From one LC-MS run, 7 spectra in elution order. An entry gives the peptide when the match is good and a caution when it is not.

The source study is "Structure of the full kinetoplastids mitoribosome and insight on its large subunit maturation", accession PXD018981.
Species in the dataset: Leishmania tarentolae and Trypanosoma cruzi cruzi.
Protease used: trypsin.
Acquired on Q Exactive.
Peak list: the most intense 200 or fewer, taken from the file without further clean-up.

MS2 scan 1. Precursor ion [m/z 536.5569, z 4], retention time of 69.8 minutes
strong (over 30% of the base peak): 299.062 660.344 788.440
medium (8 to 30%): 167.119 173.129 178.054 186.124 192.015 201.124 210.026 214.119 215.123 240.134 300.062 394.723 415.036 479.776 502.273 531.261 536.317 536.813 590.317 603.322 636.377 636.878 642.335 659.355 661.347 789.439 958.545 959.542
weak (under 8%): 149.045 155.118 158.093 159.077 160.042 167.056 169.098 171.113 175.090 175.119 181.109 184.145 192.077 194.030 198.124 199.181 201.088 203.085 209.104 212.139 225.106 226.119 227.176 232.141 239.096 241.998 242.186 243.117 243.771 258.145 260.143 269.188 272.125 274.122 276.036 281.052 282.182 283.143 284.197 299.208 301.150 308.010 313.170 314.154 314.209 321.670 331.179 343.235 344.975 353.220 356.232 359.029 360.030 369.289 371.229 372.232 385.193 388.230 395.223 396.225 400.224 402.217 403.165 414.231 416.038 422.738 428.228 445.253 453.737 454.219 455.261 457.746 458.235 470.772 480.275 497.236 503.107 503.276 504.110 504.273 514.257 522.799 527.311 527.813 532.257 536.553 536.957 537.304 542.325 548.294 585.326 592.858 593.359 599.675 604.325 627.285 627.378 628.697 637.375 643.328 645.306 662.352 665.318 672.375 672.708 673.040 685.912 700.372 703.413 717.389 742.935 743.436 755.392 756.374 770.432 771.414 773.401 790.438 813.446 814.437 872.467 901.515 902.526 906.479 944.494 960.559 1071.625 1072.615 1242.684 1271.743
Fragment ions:
- y_1-17, 158.093
- y_1, 175.119
- b_10^3, 371.229
- b_7^2, 394.723
- b_7^2 iso1, 395.223
- y_3-17, 400.224
- y_8-18^2, 458.235
- y_4-17, 531.261
- prec^4, 536.553
- y_4, 548.294
- b_7-18, 770.432
- b_7, 788.440
- b_7 iso1, 789.439
- b_7 iso2, 790.438
- b_8, 901.515
- b_8 iso1, 902.526
- y_11, 1242.684
Sequence: LHISHSLLIPVQTVGMELR - 0.60; alternatively another sequence or form - 0.40

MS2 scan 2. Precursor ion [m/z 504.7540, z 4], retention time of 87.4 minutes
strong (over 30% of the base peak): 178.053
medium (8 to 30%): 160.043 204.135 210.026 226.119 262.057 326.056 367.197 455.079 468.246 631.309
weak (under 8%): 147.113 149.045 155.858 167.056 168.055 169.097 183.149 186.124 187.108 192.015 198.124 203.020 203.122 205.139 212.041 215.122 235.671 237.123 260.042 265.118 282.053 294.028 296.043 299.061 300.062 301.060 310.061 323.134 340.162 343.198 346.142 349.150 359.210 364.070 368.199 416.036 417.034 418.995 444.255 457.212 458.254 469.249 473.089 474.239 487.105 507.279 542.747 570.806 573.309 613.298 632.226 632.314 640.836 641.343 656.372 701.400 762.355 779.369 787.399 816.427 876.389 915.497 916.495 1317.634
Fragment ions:
- y_1, 147.113
- y_2-18, 186.124
- y_2-17, 187.108
- y_2, 204.135
- y_2 iso1, 205.139
- internal PQN, 340.162
- internal DVK, 343.198
- internal MVD, 346.142
- b_3, 359.210
- y_3, 367.197
- y_3 iso1, 368.199
- b_4-17, 457.212
- b_8^2, 458.254
- y_4, 468.246
- y_4 iso1, 469.249
- b_4, 474.239
- y_9-17^2, 542.747
- b_10^2, 570.806
- b_5, 573.309
- y_5-18, 613.298
- y_5, 631.309
- y_5 iso1, 632.314
- b_6, 701.400
- y_6, 762.355
- b_7, 816.427
- y_7, 876.389
- b_8, 915.497
- b_8 iso1, 916.495
Sequence: KMVDVKDVPQNMYTYGK - 0.99
Theoretical neutral mass: 2014.9856 Da

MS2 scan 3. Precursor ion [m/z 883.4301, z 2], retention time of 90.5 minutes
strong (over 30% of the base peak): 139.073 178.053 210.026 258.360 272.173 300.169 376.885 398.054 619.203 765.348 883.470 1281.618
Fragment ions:
- y_2, 272.173
- b_2, 300.169
- y_12, 1281.618
Sequence: LWANPSVENADAPEPR - 0.60; alternatively another sequence or form - 0.40

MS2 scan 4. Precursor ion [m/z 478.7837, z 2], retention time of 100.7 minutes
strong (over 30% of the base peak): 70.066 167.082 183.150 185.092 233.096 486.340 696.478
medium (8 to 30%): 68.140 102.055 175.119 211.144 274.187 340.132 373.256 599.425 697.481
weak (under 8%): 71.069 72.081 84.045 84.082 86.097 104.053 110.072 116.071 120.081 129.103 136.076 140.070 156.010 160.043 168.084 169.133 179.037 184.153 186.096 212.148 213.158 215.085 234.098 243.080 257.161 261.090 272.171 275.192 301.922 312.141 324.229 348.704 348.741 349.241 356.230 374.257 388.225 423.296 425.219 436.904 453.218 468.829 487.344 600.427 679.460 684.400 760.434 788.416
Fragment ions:
- imm P, 70.066
- imm P iso1, 71.069
- imm V, 72.081
- imm E-18, 84.045
- imm L/I, 86.097
- a_1, 102.055
- imm M, 104.053
- y_1, 175.119
- internal PL-28, 183.150
- internal PL-28 iso1, 184.153
- internal PL, 211.144
- internal PL iso1, 212.148
- internal LV, 213.158
- a_2, 233.096
- a_2 iso1, 234.098
- b_2-18, 243.080
- y_2-17, 257.161
- b_2, 261.090
- y_2, 274.187
- y_2 iso1, 275.192
- internal PLL, 324.229
- b_3-18, 340.132
- y_6^2, 348.741
- y_6^2 iso1, 349.241
- y_3-17, 356.230
- y_3, 373.256
- y_3 iso1, 374.257
- internal PLLV, 423.296
- b_4-18, 453.218
- y_4, 486.340
- y_4 iso1, 487.344
- y_5, 599.425
- y_5 iso1, 600.427
- y_6, 696.478
- y_6 iso1, 697.481
Sequence: EMPLLVVR - 0.99
Theoretical neutral mass: 955.5525 Da

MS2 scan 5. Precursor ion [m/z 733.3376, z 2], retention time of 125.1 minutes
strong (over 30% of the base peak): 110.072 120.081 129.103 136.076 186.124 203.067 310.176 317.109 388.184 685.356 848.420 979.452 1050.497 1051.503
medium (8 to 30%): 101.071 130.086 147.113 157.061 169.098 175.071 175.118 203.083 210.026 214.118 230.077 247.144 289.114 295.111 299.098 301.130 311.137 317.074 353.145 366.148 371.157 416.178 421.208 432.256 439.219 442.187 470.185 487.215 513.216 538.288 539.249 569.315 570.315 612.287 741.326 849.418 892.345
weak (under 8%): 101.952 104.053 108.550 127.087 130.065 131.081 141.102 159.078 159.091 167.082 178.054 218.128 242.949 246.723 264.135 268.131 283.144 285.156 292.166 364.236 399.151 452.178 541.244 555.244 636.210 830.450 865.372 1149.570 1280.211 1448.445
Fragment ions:
- imm M, 104.053
- imm F, 120.081
- y_1-18, 129.103
- y_1-17, 130.086
- imm Y, 136.076
- y_1, 147.113
- a_2, 175.071
- internal NV-28, 186.124
- b_2, 203.067
- internal AM, 203.083
- internal NV, 214.118
- internal DN, 230.077
- internal FV, 247.144
- internal YF-28, 283.144
- internal NVA, 285.156
- a_3, 289.114
- y_2-18, 292.166
- internal MY, 295.111
- b_3-18, 299.098
- y_2, 310.176
- internal YF, 311.137
- b_3, 317.109
- internal AMY, 366.148
- a_4, 388.184
- b_4-17, 399.151
- b_4, 416.178
- y_3-18, 421.208
- y_3, 439.219
- b_5-17, 470.185
- b_5, 487.215
- internal AMYF, 513.216
- y_4, 538.288
- internal YFVE, 539.249
- internal MYFV, 541.244
- y_5, 685.356
- y_6, 848.420
- y_6 iso1, 849.418
- y_7, 979.452
- y_8, 1050.497
- y_8 iso1, 1051.503
- y_9, 1149.570
Sequence: SDNVAMYFVEYK - 0.99
Theoretical neutral mass: 1464.6595 Da

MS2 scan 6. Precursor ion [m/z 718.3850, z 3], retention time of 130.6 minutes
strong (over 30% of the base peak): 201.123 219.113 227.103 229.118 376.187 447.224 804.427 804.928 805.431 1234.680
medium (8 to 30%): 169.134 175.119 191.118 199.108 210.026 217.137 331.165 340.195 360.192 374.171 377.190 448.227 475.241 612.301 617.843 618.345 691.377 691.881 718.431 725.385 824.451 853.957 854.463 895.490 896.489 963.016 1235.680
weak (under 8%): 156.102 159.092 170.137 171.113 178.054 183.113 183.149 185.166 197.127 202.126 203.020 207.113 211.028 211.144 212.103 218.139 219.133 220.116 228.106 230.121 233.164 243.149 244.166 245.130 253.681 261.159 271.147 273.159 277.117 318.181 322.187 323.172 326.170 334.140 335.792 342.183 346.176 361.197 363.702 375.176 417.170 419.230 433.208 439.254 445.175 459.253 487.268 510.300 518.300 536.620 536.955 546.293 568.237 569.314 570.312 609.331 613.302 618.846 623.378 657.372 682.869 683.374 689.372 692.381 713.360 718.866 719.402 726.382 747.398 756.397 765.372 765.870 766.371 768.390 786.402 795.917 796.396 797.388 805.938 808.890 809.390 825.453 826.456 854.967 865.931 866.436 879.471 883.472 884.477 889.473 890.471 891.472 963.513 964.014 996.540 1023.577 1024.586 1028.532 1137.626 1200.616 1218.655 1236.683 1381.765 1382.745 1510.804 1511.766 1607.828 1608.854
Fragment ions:
- imm W, 159.092
- internal VP-28, 169.134
- internal VP-28 iso1, 170.137
- internal AV, 171.113
- y_1, 175.119
- internal FA-28, 191.118
- internal VP, 197.127
- internal PE-28, 199.108
- a_2, 201.123
- a_2 iso1, 202.126
- internal PN, 212.103
- internal FA, 219.113
- internal FA iso1, 220.116
- internal PE, 227.103
- internal PE iso1, 228.106
- b_2, 229.118
- b_2 iso1, 230.121
- internal IF-28, 233.164
- internal FP, 245.130
- internal IF, 261.159
- internal EF, 277.117
- internal FAV, 318.181
- internal VPE, 326.170
- internal PNK, 340.195
- internal PEF, 374.171
- internal PEF iso1, 375.176
- b_3, 376.187
- b_3 iso1, 377.190
- a_4, 419.230
- b_4, 447.224
- b_4 iso1, 448.227
- y_3, 475.241
- internal FPNK, 487.268
- internal PNKAV, 510.300
- a_5, 518.300
- b_5, 546.293
- y_9^2, 569.314
- y_10-17^2, 609.331
- y_4, 612.301
- y_4 iso1, 613.302
- y_10^2, 617.843
- y_10^2 iso1, 618.345
- y_10^2 iso2, 618.846
- y_11-17^2, 682.869
- y_11-17^2 iso1, 683.374
- y_11^2, 691.377
- y_11^2 iso1, 691.881
- y_11^2 iso2, 692.381
- internal PEFPNK, 713.360
- y_5, 725.385
- y_5 iso1, 726.382
- y_13-17^2, 795.917
- y_13^2, 804.427
- y_13^2 iso1, 804.928
- y_13^2 iso2, 805.431
- y_13^2 iso3, 805.938
- y_6, 824.451
- y_6 iso1, 825.453
- y_6 iso2, 826.456
- y_14^2, 853.957
- y_14^2 iso1, 854.463
- y_14^2 iso2, 854.967
- y_15^2, 889.473
- y_7, 895.490
- y_7 iso1, 896.489
- y_16^2, 963.016
- y_16^2 iso1, 963.513
- y_16^2 iso2, 964.014
- y_8, 1023.577
- y_8 iso1, 1024.586
- y_9, 1137.626
- y_10, 1234.680
- y_10 iso1, 1235.680
- y_10 iso2, 1236.683
- y_12, 1510.804
- y_13, 1607.828
Sequence: DIFAVPEFPNKAVLHNWR - 0.99
Theoretical neutral mass: 2152.1218 Da

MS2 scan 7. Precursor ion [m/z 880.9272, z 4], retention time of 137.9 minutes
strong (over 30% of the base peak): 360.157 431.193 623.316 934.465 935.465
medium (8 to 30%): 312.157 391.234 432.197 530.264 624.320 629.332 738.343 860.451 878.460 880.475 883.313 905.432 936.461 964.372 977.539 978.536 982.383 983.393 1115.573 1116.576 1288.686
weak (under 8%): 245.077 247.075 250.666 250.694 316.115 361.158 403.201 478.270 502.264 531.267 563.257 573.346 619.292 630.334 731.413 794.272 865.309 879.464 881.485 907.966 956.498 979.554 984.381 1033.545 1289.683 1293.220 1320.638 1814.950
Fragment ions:
- internal DE, 245.077
- b_2, 247.075
- internal PVD, 312.157
- internal DEA, 316.115
- internal PFD, 360.157
- internal PFD iso1, 361.158
- internal VPPP, 391.234
- internal PFDA, 431.193
- internal PFDA iso1, 432.197
- internal PPPVS, 478.270
- internal PFDAV, 530.264
- internal PFDAV iso1, 531.267
- y_5, 623.316
- y_5 iso1, 624.320
- internal PFDAVV, 629.332
- internal PFDAVV iso1, 630.334
- y_6, 738.343
- b_7-18, 794.272
- b_8-18, 865.309
- b_8, 883.313
- y_8, 934.465
- y_8 iso1, 935.465
- y_8 iso2, 936.461
- b_9-18, 964.372
- b_9, 982.383
- b_9 iso1, 983.393
- y_12, 1320.638
Sequence: MDYDEASAVPFDAVVPPPVSIGTEVPVDPSTYR - 0.90
Theoretical neutral mass: 3519.6756 Da